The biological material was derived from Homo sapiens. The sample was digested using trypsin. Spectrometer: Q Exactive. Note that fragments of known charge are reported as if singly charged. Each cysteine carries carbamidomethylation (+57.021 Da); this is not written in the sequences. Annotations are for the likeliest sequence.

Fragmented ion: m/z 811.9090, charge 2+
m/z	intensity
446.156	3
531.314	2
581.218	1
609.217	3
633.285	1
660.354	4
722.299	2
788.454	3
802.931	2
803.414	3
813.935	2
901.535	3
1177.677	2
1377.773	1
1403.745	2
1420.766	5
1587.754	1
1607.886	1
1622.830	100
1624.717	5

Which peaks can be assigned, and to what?
531.314	y5
660.354	y6
788.454	y7
901.535	y8
1177.677	y10
1420.766	y12
446.156	b4
609.217	b5
722.299	b6
1403.745	y12-NH3
581.218	a5
803.414	parent-NH3++
1622.830	parent

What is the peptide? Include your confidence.
1) SDQDYILKEGDLVK (near certain, 99%)

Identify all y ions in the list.
y5, y6, y7, y8, y10 and y12.

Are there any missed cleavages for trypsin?
Missed after K8; count 1.